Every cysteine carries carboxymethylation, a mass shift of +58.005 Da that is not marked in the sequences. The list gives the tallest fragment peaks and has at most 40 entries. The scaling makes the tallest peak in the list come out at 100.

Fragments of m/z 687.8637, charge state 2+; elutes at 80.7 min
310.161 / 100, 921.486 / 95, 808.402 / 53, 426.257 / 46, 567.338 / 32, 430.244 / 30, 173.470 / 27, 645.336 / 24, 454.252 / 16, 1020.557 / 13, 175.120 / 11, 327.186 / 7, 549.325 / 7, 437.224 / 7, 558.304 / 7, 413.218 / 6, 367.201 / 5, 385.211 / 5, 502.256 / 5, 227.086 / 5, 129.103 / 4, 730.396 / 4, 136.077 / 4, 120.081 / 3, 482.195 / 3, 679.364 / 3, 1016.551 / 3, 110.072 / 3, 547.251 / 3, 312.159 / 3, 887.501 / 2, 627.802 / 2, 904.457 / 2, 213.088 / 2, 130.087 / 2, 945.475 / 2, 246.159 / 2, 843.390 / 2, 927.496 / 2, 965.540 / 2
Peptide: K(+226.08)VIYSQPSAR
Probability: 0.90
Competing matches: -
Mods: biotinylation on K1 | Formula: C61H99N17O17S | Theoretical neutral mass: 1373.7126 Da | Matched intensity: 66% | Bond coverage: 8 of 9 | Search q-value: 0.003 | Taxon: Homo sapiens | Neutral mass: 1373.713 Da | Residues the ladder does not order: P7-S8
Fragment annotation: 921.486 = y8 | 808.402 = y7 | 426.257 = a2 | 567.338 = b3 | 430.244 = y4 | 645.336 = y6 | 454.252 = b2 | 1020.557 = y9 | 175.120 = y1 | 327.186 = a1 | 549.325 = b3-18 | 437.224 = b2-17 | 558.304 = y5 | 413.218 = y4-17 | 730.396 = b4 | 136.077 = immonium Y | 904.457 = y8-17 | 246.159 = y2

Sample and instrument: Sample origin: Homo sapiens. Conditions of this sample: material: immortalized podocytes, streptavidin pulldown; treatment: BioID bait Rac1; genotype: wild type. For digestion, trypsin was used. Mass spectrometer: Orbitrap Fusion.